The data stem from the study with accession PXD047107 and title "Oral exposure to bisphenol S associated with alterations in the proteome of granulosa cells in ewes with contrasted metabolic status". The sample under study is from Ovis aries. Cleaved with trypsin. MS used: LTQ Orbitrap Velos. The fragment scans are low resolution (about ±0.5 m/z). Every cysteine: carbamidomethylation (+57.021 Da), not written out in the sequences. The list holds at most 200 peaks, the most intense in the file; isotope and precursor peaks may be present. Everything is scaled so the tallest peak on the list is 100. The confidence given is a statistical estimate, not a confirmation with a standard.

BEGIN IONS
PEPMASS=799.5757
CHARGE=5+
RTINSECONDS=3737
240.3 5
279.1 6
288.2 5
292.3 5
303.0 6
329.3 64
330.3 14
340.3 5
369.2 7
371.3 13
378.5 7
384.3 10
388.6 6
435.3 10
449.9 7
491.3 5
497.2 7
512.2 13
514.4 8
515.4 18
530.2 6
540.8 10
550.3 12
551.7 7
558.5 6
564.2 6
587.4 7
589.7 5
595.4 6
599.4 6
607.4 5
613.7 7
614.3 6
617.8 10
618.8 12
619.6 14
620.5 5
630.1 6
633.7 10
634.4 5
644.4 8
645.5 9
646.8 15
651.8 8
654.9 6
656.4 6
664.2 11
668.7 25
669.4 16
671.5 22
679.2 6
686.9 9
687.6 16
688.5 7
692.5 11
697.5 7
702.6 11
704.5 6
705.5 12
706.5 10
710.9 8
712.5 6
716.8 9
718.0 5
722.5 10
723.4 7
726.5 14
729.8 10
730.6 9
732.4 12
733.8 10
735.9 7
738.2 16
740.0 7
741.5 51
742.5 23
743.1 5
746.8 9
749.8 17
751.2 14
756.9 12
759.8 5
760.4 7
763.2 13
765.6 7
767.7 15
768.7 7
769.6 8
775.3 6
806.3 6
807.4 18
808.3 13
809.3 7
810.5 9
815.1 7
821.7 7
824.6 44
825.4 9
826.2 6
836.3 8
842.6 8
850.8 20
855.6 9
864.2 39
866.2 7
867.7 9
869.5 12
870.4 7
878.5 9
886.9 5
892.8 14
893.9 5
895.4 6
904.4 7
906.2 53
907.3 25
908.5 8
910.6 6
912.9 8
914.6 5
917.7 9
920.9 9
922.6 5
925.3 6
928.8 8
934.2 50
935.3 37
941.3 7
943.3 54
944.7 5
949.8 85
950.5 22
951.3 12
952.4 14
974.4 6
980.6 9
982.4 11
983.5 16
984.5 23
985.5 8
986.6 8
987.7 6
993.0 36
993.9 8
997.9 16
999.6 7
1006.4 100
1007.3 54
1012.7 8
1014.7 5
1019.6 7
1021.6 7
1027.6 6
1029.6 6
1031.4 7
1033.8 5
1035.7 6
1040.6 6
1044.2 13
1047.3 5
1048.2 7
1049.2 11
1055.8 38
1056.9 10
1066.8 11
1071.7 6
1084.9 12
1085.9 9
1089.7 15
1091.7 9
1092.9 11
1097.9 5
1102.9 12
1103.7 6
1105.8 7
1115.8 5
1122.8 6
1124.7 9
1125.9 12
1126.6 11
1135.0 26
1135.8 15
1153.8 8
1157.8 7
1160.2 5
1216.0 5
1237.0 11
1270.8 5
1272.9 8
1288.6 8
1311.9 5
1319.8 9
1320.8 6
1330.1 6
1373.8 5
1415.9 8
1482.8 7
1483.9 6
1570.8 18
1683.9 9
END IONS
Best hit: YGYQTQTKHEVYDIGTVLSYNCHFGYKPEADGPR, firm
Mods: only the fixed ones; Elemental formula: C179H257N47O56S; Calculated monoisotopic mass: 3992.8428 Da; Mass error: -0.2 ppm; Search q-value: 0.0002; Protein match: Complement component 4 binding protein alpha (C4BPA, A0AC11EDG7); Position in protein: 331-364; Protein's organism: Ovis aries
Annotation: [(329.3, "y3"), (384.3, "b3"), (512.2, "b4"), (515.4, "y5"), (595.4, "b5-H2O"), (618.8, "b10^2 or y11^2"), (644.4, "y6"), (668.7, "b11^2"), (687.6, "y12^2"), (741.5, "y7 or b6"), (767.7, "y13^2"), (824.6, "y14^2 or b7-H2O"), (842.6, "b7"), (864.2, "b14^2"), (869.5, "y8"), (870.4, "y8 13C"), (892.8, "b15^2"), (906.2, "y15^2"), (943.3, "b16^2"), (949.8, "y16^2"), (1006.4, "y17^2"), (1014.7, "y9-H2O"), (1049.2, "b18^2"), (1055.8, "y18^2"), (1089.7, "y10"), (1092.9, "b19^2"), (1135.0, "y20^2"), (1373.8, "y12")]